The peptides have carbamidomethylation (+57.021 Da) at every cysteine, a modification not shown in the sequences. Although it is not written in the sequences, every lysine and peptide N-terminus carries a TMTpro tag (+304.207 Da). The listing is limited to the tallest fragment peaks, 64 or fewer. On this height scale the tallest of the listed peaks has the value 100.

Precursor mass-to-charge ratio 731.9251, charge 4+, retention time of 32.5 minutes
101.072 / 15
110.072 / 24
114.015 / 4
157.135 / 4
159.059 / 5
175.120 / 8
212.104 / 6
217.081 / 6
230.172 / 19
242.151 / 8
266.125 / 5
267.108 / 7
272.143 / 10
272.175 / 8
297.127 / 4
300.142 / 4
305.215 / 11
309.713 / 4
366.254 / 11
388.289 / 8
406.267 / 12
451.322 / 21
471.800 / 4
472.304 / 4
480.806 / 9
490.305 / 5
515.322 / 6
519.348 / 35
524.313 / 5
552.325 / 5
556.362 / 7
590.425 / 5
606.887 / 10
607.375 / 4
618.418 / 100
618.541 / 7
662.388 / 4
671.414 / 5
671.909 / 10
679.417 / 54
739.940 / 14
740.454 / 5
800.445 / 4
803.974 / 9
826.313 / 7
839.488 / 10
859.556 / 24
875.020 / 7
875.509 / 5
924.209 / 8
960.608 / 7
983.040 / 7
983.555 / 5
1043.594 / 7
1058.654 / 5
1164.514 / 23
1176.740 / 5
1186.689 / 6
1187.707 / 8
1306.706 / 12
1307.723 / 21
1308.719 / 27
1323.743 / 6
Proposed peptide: TLVLQTSEAAGAHETKPMK
How sure: 99%
Elemental formula: C110[13C]21H221N27[15N]6O38S
Calculated mass: 2923.6623 Da
Share of listed intensity explained: 56%
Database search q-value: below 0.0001
Identified fragments: 101.07 [imm(Q)], 110.07 [imm(H)], 217.08 [int. SE], 242.15 [int. LQ], 266.13 [int. GAH], 267.11 [int. HE], 305.22 [whole tag], 406.27 [b1], 451.32 [y1], 519.35 [b2], 556.36 [y4^2+], 590.43 [a3], 606.89 [y5^2+], 618.42 [b3], 662.39 [y3-NH3], 671.41 [y6^2+], 679.42 [y3], 739.94 [y7^2+], 803.97 [y9^2+], 839.49 [y10^2+], 859.56 [b5], 960.61 [b6], 983.04 [y13^2+]

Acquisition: organism=Mus musculus. Experimental condition: material: medial prefrontal cortex. Protease: trypsin. Spectrometer: Orbitrap Fusion Lumos.